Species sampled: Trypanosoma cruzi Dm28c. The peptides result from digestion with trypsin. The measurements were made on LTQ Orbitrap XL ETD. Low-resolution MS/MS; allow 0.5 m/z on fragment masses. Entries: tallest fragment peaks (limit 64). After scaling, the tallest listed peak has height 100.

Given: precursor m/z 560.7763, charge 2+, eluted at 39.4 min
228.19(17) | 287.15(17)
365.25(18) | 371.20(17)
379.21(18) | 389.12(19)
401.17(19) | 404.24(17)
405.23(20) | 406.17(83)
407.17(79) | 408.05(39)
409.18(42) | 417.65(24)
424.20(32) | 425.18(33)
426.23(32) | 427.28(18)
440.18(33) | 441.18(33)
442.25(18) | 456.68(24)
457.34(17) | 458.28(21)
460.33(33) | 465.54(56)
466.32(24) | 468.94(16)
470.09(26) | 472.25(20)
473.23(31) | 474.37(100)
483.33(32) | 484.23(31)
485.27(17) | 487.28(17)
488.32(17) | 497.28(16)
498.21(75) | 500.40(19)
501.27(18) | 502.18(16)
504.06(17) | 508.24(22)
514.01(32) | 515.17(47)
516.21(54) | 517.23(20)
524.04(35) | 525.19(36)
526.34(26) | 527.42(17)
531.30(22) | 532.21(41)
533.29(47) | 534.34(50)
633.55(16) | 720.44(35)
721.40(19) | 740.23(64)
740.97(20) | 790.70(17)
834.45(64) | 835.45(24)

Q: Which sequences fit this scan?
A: [Acetyl]-MINSVYHSK
Est. probability: 99%
Also possible: none

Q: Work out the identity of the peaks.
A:
mz,ion
371.20,y3
534.34,y4
633.55,y5
720.44,y6
834.45,y7
474.37,y8++
287.15,b2
401.17,b3
488.32,b4
721.40,y6 13C
835.45,y7 13C

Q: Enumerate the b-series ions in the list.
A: b2, b3 and b4.